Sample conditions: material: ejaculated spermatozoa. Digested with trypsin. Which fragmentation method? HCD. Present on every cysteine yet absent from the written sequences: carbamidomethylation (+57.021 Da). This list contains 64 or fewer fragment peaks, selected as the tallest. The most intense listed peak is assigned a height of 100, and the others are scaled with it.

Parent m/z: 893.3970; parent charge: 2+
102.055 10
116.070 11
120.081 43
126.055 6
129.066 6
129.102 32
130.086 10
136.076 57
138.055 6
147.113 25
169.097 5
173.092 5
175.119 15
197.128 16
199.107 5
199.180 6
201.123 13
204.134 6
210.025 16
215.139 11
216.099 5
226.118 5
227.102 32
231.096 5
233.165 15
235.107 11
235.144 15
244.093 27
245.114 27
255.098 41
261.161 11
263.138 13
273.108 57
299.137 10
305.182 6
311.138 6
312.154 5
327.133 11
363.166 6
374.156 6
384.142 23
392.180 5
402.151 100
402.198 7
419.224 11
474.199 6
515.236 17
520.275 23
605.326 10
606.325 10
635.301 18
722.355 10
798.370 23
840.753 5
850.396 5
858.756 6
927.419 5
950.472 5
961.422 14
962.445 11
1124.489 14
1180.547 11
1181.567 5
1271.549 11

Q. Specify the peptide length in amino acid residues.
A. Its length is 14 residues.

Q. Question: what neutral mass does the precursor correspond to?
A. Subtract 1.00728 from the m/z and multiply the result by 2: 1784.779 Da.

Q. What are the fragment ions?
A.
- 147.113: y1
- 204.134: y2
- 305.182: y3
- 419.224: y4
- 520.275: y5
- 635.301: y6
- 798.370: y7
- 961.422: y8
- 1124.489: y9
- 1271.549: y10
- 273.108: b2
- 402.151: b3
- 515.236: b4
- 129.102: y1-H2O
- 130.086: y1-NH3
- 402.198: y4-NH3
- 255.098: b2-H2O
- 384.142: b3-H2O
- 116.070: a1
- 245.114: a2
- 374.156: a3
- 216.099: internal-TN
- 233.165: internal-IF-CO
- 261.161: internal-IF
- 299.137: internal-YY-CO
- 311.138: internal-FY
- 327.133: internal-YY
- 474.199: internal-FYY
- 102.055: imm E
- 120.081: imm F
- 136.076: imm Y

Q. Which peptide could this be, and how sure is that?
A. [Acetyl]-TEEIFYYYDTNTGK, 99%

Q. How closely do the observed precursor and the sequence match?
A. theoretical_mz=893.3963; error=+0.7 ppm.

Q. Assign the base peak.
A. The annotation at m/z 402.151 is b3, which stands for the first 3 residues (TEE), charge 1+.

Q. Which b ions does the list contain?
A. b2, b3 and b4.